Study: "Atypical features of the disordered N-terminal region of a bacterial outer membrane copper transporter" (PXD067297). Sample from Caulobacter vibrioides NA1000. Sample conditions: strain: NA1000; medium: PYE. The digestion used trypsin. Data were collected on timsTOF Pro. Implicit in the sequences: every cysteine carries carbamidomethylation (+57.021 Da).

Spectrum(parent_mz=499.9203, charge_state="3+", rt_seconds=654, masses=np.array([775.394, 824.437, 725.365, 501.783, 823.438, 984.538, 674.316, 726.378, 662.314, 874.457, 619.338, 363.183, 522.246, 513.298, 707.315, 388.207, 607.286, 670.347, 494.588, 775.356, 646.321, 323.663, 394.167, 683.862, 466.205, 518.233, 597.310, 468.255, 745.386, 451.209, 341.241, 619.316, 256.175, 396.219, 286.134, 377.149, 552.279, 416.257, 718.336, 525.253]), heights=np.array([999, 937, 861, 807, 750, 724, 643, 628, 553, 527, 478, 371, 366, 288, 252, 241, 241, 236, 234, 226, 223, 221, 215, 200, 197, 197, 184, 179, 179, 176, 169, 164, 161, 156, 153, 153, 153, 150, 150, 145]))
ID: MEKEGVVGAANHAGK (0.90)
Modifications: none
Calculated mass: 1496.7406 Da
Bond coverage: 6 of 14
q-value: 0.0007
Protein: DNA translocase FtsK (ftsK, Q9A262)
Location: 794-808
Organism: Caulobacter vibrioides
Peak annotations: 597.310 y6, 725.365 y8, 363.183 y8++, 824.437 y9, 619.338 y13++, 683.862 y14++, 518.233 b4, 674.316 b6, 646.321 a6